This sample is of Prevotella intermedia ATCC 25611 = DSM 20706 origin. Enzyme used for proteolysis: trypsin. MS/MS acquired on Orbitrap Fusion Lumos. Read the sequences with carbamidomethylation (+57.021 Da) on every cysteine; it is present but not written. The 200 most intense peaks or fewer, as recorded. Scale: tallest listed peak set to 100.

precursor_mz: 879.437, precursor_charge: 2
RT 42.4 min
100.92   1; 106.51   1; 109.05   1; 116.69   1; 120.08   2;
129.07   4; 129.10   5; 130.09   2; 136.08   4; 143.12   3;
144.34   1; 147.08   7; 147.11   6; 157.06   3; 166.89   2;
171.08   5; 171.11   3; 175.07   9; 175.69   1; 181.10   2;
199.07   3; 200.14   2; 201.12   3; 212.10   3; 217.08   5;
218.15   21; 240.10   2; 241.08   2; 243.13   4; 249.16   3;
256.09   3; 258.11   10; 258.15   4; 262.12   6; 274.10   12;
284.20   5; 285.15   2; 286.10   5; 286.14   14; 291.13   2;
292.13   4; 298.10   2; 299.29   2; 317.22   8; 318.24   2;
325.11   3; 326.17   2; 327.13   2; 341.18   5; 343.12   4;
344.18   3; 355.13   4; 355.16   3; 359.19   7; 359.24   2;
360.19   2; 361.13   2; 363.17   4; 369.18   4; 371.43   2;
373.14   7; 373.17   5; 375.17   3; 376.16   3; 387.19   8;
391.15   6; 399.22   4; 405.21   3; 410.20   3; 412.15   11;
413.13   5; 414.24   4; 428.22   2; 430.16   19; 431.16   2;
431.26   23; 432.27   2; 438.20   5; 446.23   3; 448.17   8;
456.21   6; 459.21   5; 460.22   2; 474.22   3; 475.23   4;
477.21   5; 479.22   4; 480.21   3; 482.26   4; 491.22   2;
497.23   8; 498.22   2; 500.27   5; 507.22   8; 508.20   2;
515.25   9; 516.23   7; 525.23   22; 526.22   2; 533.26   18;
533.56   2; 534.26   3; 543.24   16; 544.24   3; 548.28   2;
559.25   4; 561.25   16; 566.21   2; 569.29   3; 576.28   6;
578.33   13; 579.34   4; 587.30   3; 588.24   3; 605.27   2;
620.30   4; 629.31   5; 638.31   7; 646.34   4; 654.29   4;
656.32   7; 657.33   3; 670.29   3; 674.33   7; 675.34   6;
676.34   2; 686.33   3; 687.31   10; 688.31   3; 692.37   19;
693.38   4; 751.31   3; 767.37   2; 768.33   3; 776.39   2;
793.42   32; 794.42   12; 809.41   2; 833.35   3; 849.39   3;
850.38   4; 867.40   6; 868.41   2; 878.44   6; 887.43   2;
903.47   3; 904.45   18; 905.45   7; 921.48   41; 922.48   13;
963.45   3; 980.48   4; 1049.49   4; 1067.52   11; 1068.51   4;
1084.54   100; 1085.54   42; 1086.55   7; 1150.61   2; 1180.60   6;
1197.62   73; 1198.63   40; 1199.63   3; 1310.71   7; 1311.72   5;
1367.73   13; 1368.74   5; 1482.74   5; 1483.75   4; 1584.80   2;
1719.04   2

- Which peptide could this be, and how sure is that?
  * SSTDGLLYQTNFNVAK [very high]

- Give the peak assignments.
  147.11 is y1 | 218.15 is y2 | 317.22 is y3 | 431.26 is y4 | 578.33 is y5 | 692.37 is y6 | 793.42 is y7 | 921.48 is y8 | 1084.54 is y9 | 1197.62 is y10 | 1310.71 is y11 | 1367.73 is y12 | 1482.74 is y13 | 175.07 is b2 | 391.15 is b4 | 448.17 is b5 | 561.25 is b6 | 674.33 is b7 | 129.10 is y1-H2O | 130.09 is y1-NH3 | 200.14 is y2-H2O | 201.12 is y2-NH3 | 414.24 is y4-NH3 | 776.39 is y7-NH3 | 903.47 is y8-H2O | 904.45 is y8-NH3 | 1067.52 is y9-NH3 | 1180.60 is y10-NH3 | 157.06 is b2-H2O | 258.11 is b3-H2O | 373.14 is b4-H2O | 430.16 is b5-H2O | 543.24 is b6-H2O | 656.32 is b7-H2O | 147.08 is a2 | 533.26 is a6 | 646.34 is a7 | 143.12 is int. GL-CO | 171.11 is int. GL | 199.07 is int. TD-H2O | 217.08 is int. TD | 256.09 is int. TDG-H2O | 262.12 is int. NF | 274.10 is int. TDG | 284.20 is int. GLL | 285.15 is int. NVA | 286.14 is int. DGL | 292.13 is int. YQ | 361.13 is int. STDG | 363.17 is int. TNF | 376.16 is int. NFN | 387.19 is int. TDGL | 399.22 is int. DGLL | 405.21 is int. LYQ | 475.23 is int. NFNV | 477.21 is int. TNFN | 491.22 is int. QTNF | 507.22 is int. YQTN | 120.08 is imm(F) | 136.08 is imm(Y) | 431.16 is b5-H2O M+1 | 432.27 is y4 M+1 | 534.26 is a6 M+1 | 544.24 is b6-H2O M+1 | 579.34 is y5 M+1 | 657.33 is b7-H2O M+1 | 693.38 is y6 M+1 | 794.42 is y7 M+1 | 905.45 is y8-NH3 M+1 | 922.48 is y8 M+1 | 1085.54 is y9 M+1 | 1086.55 is y9 M+2 | 1198.63 is y10 M+1 | 1199.63 is y10 M+2 | 1311.72 is y11 M+1 | 1368.74 is y12 M+1 | 1483.75 is y13 M+1

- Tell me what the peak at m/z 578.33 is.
  m/z 578.33 is identified as y5, representing the last 5 residues (FNVAK), charge 1+.